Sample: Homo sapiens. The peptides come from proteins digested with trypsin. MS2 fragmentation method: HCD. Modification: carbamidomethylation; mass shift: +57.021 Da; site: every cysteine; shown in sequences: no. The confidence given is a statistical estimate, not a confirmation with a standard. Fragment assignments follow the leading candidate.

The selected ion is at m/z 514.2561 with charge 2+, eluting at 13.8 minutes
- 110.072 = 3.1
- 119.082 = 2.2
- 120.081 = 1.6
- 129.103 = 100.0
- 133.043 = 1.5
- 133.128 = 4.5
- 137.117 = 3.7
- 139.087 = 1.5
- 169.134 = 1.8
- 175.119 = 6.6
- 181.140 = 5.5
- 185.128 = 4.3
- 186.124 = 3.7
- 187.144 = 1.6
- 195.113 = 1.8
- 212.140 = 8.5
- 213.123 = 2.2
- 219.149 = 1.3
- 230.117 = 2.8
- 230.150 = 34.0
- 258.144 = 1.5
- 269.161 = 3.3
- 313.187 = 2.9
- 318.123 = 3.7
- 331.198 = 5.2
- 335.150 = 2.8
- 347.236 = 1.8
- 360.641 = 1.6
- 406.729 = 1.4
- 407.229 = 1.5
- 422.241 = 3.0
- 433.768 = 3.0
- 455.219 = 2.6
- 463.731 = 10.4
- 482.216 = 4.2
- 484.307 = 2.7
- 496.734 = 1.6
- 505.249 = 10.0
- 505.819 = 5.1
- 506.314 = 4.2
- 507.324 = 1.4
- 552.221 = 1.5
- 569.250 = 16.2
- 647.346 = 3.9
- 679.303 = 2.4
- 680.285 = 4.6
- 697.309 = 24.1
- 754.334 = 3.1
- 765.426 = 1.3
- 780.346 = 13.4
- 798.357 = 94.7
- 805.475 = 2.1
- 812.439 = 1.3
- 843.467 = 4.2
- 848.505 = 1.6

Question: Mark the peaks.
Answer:
- 175.119: y1 +R
- 335.150: y2 +C
- 482.216: y3 +F
- 569.250: y4 +S
- 697.309: y5 +Q
- 798.357: y6 +T
- 463.731: y7^2 +K
- 230.150: b2 +TK
- 331.198: b3 +T
- 318.123: y2-NH3
- 552.221: y4-NH3
- 679.303: y5-H2O
- 680.285: y5-NH3
- 780.346: y6-H2O
- 455.219: y7-NH3^2
- 212.140: b2-H2O
- 213.123: b2-NH3
- 313.187: b3-H2O
- 505.249: parent-H2O^2
- 120.081: Imm-F
- 133.043: Imm-C(cam)

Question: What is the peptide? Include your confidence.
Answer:
1) TKTQSFCR | almost certain, 99%

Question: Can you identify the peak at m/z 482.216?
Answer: What appears at m/z 482.216 is y3, namely the last 3 residues (FCR), charge 1+.

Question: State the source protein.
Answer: Protein MAK16 homolog (MAK16, Q9BXY0), residues 23 to 30.

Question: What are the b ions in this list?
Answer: b2 and b3.